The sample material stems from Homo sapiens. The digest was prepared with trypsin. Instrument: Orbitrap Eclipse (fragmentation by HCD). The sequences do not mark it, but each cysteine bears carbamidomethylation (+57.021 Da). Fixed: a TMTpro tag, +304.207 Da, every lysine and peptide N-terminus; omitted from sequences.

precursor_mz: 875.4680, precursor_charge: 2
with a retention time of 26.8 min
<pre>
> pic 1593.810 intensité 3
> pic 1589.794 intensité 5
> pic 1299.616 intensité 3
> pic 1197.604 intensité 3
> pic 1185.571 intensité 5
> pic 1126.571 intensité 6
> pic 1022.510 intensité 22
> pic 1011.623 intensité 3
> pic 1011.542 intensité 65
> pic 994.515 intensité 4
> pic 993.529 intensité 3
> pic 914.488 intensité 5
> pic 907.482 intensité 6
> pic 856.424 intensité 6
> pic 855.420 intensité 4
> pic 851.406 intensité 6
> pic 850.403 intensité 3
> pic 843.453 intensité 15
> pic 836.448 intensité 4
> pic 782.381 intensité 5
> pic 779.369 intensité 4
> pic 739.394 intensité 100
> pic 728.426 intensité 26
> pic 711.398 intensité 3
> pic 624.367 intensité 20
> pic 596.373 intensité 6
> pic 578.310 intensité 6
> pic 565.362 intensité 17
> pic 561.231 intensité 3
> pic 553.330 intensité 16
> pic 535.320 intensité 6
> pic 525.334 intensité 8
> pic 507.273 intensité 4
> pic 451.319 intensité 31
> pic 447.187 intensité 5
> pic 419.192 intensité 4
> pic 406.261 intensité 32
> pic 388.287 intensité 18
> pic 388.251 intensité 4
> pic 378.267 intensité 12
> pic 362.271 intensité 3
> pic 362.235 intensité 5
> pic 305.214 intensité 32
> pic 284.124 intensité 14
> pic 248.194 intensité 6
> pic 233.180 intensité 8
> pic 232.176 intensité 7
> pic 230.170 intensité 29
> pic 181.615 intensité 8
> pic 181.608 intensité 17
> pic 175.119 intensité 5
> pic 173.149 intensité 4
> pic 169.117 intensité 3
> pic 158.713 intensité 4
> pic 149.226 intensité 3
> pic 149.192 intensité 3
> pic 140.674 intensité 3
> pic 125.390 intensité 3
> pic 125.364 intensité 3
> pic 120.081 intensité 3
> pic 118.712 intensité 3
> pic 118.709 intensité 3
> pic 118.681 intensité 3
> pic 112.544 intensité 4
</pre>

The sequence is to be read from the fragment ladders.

Precursor neutral mass is 1748.921 Da (m/z 875.4680, charge state 2+).

y ions read from the C-terminal end; the starting point is water plus a proton (19.018):
y1 451.319: +432.301 = K(+304.21)
y2 565.362: +114.043 = N
y3 728.426: +163.064 = Y
y4 843.453: +115.027 = D
y5 914.488: +71.035 = A
y6 1011.542: +97.054 = P
y7 1126.571: +115.029 = D
y8 1197.604: +71.033 = A
The last y ion falls 552.32 short of MH+, which corresponds to a gap that may be F + T, after taking off the terminal +304.21 (this step gives no order)

With a proton (1.007) as the starting point, the b ladder from the N-terminus reads:
b1 406.261: +405.254 = T with the terminal +304.21
b2 553.330: +147.069 = F
b3 624.367: +71.037 = A
b4 739.394: +115.027 = D
b5 836.448: +97.054 = P
b6 907.482: +71.034 = A
b7 1022.510: +115.028 = D
b8 1185.571: +163.061 = Y
b9 1299.616: +114.045 = N
Gap from the last b ion to MH+ - H2O: 432.30 = K(+304.21)

The peptide TFADPADYNK is the match, with a theoretical mass of 1748.923 Da.

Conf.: 0.99
Peak annotations: 451.32 -> y1 | 565.36 -> y2 | 728.43 -> y3 | 843.45 -> y4 | 914.49 -> y5 | 1011.54 -> y6 | 1126.57 -> y7 | 1197.60 -> y8 | 406.26 -> b1 | 553.33 -> b2 | 624.37 -> b3 | 739.39 -> b4 | 836.45 -> b5 | 907.48 -> b6 | 1022.51 -> b7 | 1185.57 -> b8 | 1299.62 -> b9 | 711.40 -> y3-NH3 | 993.53 -> y6-H2O | 994.52 -> y6-NH3 | 535.32 -> b2-H2O | 378.27 -> a1 | 525.33 -> a2 | 596.37 -> a3 | 284.12 -> internal ADP | 447.19 -> internal PADY | 561.23 -> internal PADYN | 120.08 -> imm. F | 305.21 -> tag ion